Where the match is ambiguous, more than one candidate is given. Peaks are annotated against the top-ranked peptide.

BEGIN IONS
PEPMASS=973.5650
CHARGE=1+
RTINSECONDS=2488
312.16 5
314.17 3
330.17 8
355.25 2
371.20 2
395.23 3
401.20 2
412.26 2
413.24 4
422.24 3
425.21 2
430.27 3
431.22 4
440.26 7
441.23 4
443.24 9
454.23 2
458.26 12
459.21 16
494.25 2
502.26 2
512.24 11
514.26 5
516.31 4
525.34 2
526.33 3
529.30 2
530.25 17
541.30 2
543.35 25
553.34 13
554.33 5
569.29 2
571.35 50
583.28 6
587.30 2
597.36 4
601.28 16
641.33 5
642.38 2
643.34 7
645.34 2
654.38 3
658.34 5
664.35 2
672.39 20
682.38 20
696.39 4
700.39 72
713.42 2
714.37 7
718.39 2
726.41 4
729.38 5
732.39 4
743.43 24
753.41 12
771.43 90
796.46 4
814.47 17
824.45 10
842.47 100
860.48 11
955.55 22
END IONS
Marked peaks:
312.16,int LSE-H2O
314.17,int LEA
330.17,int LSE
430.27,a_4
440.26,b_4-H2O
441.23,b_4-NH3
458.26,b_4
459.21,int SELE
516.31,y_5
543.35,a_5
553.34,b_5-H2O
554.33,b_5-NH3
571.35,b_5
645.34,y_6
672.39,a_6
682.38,b_6-H2O
700.39,b_6
714.37,y_7-H2O
732.39,y_7
743.43,a_7
753.41,b_7-H2O
771.43,b_7
814.47,a_8
824.45,b_8-H2O
842.47,b_8
955.55,p-H2O
Peptide call: KLSELEAAL
Reliability: almost certain, 99%
Other possibilities: n/a
Elemental formula: C43H76N10O15
Explained intensity: 77%
Source protein: Keratin, type II cytoskeletal 8 (KRT8, P05787)
Position in protein: 352-360
Organism: Homo sapiens
Precursor neutral mass: 972.558 Da
Residues the ladder does not order: K1-L2

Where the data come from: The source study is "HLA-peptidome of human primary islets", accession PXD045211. The sample material stems from Homo sapiens. Experimental condition: material: pancreatic islets; clinical group: non-diabetic donor; treatment: none (untreated); extract: HLA class I-bound peptides (W6/32 immunoprecipitation). Enzyme: none (no digestion step). Data acquired on timsTOF SCP.